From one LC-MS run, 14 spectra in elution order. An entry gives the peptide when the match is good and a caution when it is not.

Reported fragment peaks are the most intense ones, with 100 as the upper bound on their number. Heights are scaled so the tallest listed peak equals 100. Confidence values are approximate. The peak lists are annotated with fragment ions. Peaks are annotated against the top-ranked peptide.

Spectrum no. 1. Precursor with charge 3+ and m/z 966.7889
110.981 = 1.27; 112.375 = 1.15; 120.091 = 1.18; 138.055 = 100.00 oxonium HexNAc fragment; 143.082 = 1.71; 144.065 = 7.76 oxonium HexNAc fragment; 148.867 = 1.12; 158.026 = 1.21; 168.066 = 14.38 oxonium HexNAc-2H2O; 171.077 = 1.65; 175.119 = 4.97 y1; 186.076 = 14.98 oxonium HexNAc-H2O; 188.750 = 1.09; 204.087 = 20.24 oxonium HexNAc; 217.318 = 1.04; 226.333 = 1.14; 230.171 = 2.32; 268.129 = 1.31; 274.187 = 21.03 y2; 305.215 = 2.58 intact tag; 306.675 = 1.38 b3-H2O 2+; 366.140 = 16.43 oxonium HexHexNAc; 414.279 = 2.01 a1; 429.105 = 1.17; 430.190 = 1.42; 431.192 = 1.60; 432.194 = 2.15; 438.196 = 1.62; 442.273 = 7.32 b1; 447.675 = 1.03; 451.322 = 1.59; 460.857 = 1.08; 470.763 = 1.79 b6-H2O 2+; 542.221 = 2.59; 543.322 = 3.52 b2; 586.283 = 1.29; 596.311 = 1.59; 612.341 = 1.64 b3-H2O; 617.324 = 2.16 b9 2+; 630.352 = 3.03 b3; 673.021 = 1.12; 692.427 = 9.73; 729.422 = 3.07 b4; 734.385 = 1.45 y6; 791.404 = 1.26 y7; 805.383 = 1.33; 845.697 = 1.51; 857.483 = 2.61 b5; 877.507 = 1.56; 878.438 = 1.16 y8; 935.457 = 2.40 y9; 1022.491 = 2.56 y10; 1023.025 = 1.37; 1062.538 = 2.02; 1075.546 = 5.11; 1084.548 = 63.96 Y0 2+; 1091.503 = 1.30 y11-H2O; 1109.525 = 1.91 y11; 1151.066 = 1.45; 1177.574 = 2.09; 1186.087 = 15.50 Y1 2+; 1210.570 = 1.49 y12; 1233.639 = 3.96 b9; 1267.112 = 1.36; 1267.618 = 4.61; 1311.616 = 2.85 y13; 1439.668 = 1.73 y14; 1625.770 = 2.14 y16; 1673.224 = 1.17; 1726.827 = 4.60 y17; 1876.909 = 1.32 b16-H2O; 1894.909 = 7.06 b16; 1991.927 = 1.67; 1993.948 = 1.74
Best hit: [+304.2071]-HTSVQTTSSGSGPFTDVR + O-linked sugar of composition HexNAc2Hex2 (+730.264 Da) (site open)
Confidence in the match: 90%
Neutral mass: 2897.345 Da

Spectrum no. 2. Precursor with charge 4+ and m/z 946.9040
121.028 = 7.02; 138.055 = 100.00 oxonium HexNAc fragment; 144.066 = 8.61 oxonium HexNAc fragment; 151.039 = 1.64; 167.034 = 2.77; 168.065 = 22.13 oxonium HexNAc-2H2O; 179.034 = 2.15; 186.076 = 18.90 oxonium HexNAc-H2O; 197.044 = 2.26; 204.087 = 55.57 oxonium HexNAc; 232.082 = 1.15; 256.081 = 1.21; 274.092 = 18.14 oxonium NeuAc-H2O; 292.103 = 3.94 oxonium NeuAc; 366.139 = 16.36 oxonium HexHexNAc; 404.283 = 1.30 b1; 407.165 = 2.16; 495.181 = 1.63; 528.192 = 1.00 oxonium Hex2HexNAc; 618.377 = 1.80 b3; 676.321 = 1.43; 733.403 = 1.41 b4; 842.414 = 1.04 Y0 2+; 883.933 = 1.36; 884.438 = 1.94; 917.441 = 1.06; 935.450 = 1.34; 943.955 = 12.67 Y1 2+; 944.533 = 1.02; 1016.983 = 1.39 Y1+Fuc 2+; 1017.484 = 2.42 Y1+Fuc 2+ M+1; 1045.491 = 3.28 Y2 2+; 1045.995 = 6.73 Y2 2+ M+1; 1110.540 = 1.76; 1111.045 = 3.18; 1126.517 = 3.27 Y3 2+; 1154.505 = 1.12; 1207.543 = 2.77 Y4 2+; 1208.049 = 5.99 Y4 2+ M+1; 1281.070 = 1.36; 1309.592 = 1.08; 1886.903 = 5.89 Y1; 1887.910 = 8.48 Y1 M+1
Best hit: [+304.2071]-VVDDVSN[+2100.7615]QTSC[+57.0215]R
Confidence in the match: 90%
PTMs: a TMTpro tag on the N-terminus, an N-glycan of composition HexNAc5Hex4Fuc1NeuAc1 on N7 and carbamidomethylation on C11; Mass error: +0.9 ppm; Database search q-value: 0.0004; From protein: Cytokine receptor-like factor 1 (CRLF1, O75462); Neutral mass: 3783.587 Da

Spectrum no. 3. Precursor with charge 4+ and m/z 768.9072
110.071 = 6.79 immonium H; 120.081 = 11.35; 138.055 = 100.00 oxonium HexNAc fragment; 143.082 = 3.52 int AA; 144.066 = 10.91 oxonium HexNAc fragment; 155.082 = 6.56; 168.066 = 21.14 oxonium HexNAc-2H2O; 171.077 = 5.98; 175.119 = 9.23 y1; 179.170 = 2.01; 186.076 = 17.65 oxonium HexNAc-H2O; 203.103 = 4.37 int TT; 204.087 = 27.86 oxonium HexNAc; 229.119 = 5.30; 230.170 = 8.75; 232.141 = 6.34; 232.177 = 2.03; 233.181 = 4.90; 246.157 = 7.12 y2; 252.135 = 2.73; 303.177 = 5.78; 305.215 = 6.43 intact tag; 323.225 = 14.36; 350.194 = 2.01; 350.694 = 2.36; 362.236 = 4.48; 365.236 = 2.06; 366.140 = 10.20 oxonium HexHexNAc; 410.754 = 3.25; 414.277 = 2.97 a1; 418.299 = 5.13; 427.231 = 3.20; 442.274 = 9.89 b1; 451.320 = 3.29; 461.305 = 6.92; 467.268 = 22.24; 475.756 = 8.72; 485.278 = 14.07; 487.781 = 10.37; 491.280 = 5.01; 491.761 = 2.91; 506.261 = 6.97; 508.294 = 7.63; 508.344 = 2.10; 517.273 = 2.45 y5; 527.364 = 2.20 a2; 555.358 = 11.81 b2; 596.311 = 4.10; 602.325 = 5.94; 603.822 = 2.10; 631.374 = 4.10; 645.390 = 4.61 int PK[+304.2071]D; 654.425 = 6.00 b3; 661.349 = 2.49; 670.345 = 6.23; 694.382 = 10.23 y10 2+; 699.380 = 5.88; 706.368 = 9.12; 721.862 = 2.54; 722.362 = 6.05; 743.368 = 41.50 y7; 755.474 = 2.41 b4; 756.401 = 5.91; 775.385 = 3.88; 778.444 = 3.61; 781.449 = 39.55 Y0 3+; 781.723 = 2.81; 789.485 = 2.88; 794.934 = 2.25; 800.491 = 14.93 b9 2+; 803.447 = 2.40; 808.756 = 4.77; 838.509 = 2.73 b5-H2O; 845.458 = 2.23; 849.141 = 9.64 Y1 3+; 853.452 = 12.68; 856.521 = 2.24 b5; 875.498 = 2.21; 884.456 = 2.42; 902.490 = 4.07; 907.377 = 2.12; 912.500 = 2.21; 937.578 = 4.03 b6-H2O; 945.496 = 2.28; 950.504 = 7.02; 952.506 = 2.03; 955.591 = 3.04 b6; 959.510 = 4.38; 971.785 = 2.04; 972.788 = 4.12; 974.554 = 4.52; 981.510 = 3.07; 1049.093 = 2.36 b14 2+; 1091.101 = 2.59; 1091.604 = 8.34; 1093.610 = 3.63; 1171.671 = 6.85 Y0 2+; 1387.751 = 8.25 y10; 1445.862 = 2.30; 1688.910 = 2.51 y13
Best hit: [+304.2071]-HLVTTVPK[+304.2071]DPEAAEAR plus O-linked sugar of composition HexNAc2Hex2 (+730.264 Da), site not determined
Confidence in the match: 90%
Neutral mass: 3071.600 Da

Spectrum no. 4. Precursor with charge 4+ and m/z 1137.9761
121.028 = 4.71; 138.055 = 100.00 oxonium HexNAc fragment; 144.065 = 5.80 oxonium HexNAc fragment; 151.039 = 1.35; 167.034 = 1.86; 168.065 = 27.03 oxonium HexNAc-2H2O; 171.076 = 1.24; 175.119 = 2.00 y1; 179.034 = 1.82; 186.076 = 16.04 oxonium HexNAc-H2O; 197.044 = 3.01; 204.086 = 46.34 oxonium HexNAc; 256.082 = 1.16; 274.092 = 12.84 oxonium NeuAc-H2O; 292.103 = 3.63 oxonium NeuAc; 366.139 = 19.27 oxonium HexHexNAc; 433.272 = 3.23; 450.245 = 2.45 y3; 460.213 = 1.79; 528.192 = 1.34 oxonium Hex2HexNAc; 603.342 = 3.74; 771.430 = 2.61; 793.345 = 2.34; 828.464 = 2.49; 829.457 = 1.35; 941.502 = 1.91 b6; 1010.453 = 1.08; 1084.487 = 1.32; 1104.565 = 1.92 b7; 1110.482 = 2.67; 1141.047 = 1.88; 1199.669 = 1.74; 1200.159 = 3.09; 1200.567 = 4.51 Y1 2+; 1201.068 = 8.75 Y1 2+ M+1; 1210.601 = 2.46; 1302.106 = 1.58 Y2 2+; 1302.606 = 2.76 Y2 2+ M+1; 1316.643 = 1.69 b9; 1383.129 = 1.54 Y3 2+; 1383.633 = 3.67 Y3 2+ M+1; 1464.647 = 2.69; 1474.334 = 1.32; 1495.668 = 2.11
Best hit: [+304.2071]-EHEGAIYPDNTTDFQR with an N-glycan of about 2352 Da, composition not settled
Confidence in the match: 90%
Neutral mass: 4547.875 Da

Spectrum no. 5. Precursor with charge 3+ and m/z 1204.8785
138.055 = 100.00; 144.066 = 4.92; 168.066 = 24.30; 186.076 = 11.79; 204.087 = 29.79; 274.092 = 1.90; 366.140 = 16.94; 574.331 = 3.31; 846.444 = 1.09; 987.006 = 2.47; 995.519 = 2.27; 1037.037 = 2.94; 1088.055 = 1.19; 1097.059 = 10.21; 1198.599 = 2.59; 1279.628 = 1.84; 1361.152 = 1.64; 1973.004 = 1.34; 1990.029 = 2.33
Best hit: no peptide assigned
Neutral mass: 3611.614 Da

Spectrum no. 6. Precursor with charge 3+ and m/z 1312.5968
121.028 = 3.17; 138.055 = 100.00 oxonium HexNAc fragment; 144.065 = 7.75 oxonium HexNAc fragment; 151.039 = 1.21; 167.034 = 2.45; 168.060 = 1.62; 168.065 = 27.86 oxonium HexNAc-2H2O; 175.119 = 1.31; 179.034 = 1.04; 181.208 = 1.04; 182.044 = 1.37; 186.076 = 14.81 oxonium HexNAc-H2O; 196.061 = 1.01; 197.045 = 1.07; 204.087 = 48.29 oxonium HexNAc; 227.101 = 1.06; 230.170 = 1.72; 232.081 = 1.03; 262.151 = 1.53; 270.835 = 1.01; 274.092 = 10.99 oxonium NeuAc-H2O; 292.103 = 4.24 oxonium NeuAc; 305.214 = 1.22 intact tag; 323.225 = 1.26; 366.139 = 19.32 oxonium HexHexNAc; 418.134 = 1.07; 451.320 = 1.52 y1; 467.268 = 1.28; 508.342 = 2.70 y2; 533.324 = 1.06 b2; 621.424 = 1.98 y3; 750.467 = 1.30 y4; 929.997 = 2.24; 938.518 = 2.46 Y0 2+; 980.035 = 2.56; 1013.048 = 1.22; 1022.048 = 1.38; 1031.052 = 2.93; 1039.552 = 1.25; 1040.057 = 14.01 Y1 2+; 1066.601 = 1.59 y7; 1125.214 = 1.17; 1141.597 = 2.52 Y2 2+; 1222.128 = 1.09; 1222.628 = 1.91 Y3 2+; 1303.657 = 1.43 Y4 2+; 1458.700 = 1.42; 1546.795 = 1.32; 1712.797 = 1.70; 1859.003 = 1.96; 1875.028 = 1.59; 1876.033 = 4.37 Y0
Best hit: [+304.2071]-LDNYSTQELGK[+304.2071] with an N-glycan of about 2060 Da, composition not settled
Confidence in the match: 90%
Neutral mass: 3934.769 Da

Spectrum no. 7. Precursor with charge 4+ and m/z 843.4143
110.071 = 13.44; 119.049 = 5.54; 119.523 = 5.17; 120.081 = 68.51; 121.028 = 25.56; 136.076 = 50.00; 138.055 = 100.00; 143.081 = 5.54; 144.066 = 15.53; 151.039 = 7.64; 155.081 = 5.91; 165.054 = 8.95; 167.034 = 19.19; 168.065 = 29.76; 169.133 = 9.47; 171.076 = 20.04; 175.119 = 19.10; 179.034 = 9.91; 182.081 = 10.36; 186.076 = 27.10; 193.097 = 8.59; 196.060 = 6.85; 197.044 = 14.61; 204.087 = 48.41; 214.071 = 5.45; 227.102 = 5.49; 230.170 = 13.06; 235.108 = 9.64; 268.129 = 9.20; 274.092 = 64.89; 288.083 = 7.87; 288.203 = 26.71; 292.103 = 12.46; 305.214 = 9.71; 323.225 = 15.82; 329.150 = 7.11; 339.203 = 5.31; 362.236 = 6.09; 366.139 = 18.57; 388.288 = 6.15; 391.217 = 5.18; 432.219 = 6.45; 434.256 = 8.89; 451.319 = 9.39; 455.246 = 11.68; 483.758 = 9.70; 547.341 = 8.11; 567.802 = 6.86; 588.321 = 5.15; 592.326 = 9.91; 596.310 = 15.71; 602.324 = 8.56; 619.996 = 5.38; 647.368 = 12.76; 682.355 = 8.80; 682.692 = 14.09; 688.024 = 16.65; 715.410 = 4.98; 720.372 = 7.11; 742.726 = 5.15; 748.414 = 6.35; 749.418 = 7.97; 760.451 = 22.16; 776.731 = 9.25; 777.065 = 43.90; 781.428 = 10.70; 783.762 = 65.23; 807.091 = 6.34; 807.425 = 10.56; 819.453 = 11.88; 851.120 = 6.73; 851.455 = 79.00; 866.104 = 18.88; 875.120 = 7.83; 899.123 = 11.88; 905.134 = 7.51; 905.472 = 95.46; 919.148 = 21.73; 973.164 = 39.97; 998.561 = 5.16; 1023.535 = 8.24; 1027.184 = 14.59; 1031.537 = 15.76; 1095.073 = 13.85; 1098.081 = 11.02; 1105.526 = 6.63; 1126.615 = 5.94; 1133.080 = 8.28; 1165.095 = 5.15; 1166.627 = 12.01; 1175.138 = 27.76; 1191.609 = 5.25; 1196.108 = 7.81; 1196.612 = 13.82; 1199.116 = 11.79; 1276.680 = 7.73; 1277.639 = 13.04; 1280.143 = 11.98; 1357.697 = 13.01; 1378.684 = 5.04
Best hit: not identified
Neutral mass: 3369.628 Da

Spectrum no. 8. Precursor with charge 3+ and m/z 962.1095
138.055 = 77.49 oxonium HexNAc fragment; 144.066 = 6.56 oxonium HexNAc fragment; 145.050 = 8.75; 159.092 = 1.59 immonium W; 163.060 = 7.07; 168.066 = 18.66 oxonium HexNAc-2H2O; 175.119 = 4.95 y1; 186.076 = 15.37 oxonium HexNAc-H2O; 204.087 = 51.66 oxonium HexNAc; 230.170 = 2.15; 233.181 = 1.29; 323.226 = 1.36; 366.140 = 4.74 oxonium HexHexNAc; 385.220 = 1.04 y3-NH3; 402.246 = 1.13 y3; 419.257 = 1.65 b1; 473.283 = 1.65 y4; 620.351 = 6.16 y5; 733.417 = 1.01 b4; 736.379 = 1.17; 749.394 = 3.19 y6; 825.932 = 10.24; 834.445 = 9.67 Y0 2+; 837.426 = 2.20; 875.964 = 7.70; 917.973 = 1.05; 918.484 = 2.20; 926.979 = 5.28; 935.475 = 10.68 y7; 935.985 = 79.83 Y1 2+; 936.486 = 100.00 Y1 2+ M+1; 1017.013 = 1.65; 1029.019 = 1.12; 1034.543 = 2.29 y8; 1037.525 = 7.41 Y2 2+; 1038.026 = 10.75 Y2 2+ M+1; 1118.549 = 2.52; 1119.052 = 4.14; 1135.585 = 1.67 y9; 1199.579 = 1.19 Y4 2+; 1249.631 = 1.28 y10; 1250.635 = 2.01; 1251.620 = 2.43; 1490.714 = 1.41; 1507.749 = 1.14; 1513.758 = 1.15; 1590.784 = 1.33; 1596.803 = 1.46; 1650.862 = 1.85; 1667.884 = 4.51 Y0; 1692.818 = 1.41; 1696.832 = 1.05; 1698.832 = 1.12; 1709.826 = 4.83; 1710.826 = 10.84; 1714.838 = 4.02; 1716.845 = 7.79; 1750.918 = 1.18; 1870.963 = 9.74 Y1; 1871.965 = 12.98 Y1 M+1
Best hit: [+304.2071]-N[+1216.4229]NTVWEFANIR
Confidence in the match: 90%
PTMs: a TMTpro tag on the N-terminus and an N-glycan of composition HexNAc2Hex5 on N1; Mass error: +3.0 ppm; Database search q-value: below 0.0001; From protein: Olfactomedin-like protein 1 (OLFML1, Q6UWY5); Neutral mass: 2883.307 Da

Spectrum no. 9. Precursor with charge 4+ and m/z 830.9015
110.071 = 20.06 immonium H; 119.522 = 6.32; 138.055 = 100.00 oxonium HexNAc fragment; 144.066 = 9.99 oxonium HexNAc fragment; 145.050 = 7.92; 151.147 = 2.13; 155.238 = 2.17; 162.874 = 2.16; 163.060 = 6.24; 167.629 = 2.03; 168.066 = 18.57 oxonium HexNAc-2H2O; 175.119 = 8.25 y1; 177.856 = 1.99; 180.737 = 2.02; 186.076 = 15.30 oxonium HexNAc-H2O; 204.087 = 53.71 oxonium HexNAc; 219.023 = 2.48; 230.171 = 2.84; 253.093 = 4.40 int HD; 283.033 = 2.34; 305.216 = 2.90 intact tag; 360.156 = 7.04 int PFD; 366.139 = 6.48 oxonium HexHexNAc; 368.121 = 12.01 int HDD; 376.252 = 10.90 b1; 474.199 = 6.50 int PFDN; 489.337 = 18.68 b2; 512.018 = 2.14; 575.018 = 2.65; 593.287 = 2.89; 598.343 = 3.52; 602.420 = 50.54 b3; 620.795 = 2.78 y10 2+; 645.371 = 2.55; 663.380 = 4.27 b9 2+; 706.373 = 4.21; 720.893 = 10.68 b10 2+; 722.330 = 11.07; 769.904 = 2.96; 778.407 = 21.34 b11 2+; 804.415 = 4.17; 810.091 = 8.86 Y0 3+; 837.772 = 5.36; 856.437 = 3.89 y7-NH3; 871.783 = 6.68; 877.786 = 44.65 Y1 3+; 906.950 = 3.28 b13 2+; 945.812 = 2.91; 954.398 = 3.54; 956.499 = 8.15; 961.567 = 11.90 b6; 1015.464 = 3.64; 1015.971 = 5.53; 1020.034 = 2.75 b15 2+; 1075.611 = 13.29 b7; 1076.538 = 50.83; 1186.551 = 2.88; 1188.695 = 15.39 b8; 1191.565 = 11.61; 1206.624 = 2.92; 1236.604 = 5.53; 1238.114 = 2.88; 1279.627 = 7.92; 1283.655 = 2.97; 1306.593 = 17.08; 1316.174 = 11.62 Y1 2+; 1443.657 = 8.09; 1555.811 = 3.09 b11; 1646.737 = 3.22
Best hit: [+304.2071]-ALLPFDNLHDDPC[+57.0215]LLTN[+892.3172]R
Confidence in the match: 90%
PTMs: a TMTpro tag on the N-terminus, carbamidomethylation on C13 and an N-glycan of composition HexNAc2Hex3 on N17; Mass error: +1.7 ppm; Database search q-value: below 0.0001; Neutral mass: 3319.577 Da

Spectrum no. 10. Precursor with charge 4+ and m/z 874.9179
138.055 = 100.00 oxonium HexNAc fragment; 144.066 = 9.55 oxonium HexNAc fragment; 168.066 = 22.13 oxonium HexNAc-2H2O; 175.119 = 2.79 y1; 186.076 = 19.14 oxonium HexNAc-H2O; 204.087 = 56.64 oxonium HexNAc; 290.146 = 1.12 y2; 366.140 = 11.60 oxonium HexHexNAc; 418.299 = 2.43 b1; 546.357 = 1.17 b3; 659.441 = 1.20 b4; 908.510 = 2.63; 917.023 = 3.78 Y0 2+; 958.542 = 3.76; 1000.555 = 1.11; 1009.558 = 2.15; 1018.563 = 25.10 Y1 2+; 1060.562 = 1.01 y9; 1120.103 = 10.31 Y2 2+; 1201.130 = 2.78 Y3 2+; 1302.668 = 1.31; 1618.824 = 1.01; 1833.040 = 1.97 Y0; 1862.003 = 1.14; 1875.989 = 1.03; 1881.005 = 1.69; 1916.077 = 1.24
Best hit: [+304.2071]-LGALN[+1663.6082]SSLQLLEDR
Confidence in the match: 90%
PTMs: a TMTpro tag on the N-terminus and an N-glycan of composition HexNAc5Hex4 on N5; Mass error: +0.4 ppm; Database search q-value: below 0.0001; From protein: EMILIN-1 (EMILIN1, Q9Y6C2); Neutral mass: 3495.642 Da

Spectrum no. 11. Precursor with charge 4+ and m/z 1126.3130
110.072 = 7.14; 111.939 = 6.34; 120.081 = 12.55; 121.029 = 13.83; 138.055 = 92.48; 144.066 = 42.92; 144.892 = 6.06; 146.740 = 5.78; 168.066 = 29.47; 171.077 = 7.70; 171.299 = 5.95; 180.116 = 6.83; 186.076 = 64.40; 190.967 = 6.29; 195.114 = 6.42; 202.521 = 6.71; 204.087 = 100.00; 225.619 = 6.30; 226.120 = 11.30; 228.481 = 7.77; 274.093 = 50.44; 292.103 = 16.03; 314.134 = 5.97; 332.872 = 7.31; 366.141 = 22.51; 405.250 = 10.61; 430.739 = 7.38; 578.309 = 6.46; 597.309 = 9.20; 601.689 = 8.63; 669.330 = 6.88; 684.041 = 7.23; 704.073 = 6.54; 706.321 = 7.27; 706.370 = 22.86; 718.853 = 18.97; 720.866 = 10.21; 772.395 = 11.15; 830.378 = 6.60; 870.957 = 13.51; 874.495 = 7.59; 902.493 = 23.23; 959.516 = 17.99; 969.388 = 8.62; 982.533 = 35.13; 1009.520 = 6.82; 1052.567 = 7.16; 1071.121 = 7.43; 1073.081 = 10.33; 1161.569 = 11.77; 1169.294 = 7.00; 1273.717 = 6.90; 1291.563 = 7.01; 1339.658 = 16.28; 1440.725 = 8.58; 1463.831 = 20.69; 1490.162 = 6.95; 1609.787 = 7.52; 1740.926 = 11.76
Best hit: no confident match
Neutral mass: 4501.223 Da

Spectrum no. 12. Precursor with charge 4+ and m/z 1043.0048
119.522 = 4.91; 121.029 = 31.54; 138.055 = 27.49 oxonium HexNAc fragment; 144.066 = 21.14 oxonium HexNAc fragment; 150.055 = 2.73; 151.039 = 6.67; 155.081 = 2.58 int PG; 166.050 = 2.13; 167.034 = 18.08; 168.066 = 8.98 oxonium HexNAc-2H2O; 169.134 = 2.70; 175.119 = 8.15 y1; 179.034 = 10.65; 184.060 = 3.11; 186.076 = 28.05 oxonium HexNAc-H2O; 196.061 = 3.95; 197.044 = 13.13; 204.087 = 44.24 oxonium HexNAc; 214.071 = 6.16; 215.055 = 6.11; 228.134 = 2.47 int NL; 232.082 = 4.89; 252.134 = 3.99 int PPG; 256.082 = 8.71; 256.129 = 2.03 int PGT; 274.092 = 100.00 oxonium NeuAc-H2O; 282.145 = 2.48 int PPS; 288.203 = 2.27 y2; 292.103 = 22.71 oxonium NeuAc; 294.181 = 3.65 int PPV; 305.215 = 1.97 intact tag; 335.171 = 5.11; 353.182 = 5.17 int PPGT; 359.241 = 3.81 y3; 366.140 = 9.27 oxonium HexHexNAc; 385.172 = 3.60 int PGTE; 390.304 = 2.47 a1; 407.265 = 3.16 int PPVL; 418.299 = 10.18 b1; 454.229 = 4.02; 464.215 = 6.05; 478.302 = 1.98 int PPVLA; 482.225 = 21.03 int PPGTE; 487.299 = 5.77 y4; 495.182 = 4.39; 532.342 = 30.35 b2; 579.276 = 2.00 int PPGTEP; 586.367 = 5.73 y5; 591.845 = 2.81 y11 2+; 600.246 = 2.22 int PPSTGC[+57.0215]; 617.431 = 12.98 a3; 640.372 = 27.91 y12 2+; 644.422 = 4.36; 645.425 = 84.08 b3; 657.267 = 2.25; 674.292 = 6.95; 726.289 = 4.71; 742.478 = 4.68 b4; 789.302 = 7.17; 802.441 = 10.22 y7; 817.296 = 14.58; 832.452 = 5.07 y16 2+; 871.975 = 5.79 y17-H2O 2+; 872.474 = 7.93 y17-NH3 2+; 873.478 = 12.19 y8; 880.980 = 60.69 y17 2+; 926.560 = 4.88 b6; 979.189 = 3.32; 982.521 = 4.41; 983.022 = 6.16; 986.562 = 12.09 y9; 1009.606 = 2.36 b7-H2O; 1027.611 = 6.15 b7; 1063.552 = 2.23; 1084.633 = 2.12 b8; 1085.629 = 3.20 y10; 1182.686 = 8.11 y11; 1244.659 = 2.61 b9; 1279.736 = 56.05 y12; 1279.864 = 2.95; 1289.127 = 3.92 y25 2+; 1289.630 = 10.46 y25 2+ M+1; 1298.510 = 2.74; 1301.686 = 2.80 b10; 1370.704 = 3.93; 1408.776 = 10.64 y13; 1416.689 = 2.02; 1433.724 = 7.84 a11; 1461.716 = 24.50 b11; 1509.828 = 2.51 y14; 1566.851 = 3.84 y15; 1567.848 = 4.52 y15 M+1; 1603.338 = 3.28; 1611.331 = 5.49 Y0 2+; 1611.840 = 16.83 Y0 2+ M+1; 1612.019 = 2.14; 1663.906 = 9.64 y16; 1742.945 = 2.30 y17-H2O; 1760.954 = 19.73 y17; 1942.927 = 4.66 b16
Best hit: [+304.2071]-INLPPSTGC[+57.0215]GC[+57.0215]PPGTEPPVLASEVQALR with O-linked sugar of composition HexNAc1Hex1NeuAc2 (+947.323 Da) (unlocalised)
Confidence in the match: 90%
Neutral mass: 4167.990 Da

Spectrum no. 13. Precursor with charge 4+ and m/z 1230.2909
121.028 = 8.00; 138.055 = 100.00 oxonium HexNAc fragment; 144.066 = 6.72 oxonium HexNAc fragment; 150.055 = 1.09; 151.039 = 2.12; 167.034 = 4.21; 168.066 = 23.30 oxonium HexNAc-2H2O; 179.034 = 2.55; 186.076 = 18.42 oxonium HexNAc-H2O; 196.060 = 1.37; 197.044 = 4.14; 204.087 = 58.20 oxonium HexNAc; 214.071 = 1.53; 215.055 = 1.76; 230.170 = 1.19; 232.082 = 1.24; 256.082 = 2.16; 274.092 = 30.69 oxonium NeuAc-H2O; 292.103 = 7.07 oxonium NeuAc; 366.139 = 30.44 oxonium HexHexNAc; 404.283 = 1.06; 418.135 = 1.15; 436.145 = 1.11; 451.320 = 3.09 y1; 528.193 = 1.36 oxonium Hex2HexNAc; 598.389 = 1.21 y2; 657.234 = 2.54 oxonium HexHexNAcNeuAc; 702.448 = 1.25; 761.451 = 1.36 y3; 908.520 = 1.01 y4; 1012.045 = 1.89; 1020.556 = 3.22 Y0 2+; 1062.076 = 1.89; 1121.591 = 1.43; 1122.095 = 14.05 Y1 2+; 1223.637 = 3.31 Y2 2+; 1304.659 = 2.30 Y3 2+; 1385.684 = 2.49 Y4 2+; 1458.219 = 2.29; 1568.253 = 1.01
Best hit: [+304.2071]-LNAENNATFYFK[+304.2071] with an N-glycan of about 2878 Da, composition not settled
Confidence in the match: 90%
Neutral mass: 4917.134 Da

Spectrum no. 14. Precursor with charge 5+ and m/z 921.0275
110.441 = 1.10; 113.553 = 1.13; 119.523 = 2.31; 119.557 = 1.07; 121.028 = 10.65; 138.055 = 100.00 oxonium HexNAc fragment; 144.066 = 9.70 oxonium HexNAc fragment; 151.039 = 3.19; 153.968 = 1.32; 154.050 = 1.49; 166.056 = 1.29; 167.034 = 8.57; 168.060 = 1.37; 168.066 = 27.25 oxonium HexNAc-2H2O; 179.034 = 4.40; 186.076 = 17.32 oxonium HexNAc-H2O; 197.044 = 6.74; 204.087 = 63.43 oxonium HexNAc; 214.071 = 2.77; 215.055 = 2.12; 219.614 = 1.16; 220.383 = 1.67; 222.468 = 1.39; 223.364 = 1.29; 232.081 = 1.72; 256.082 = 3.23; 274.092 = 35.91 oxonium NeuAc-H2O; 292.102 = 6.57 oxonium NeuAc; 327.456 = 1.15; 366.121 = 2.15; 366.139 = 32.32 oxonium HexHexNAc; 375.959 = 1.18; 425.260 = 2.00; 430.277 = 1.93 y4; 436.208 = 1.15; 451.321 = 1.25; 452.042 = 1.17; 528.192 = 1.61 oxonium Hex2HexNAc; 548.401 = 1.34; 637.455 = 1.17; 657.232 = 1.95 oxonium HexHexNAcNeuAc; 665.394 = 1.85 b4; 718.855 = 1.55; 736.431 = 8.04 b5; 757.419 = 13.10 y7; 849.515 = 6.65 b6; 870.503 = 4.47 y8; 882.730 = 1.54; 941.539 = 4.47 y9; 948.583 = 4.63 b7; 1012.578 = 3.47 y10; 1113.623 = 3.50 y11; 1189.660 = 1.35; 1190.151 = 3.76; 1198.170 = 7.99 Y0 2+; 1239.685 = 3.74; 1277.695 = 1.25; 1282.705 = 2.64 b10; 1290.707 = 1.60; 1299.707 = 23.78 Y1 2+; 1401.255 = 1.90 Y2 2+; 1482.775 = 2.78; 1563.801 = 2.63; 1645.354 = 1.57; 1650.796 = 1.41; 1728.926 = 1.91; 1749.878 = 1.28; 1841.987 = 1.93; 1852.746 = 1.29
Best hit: [+304.2071]-GFGVAIVGN[+2204.7724]YTAALPTEAALR picked at isotope +1
Confidence in the match: 90%
PTMs: a TMTpro tag on the N-terminus and an N-glycan of composition HexNAc4Hex5NeuAc2 on N9; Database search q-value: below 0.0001; From protein: N-acetylmuramoyl-L-alanine amidase (PGLYRP2, Q96PD5); Neutral mass: 4600.101 Da (M+1 peak)

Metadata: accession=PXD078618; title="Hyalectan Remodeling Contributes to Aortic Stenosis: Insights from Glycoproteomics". This sample is of Homo sapiens origin. Sample conditions: material: aortic valve leaflet; extract: guanidine HCl extract, glycopeptide enriched (HILIC-Z); multiplexed groups: control valve, noncalcified and calcified regions of diseased valve, pooled reference. The sample was digested using trypsin. Mass spectrometer: Orbitrap Ascend. Fragmentation method: HCD.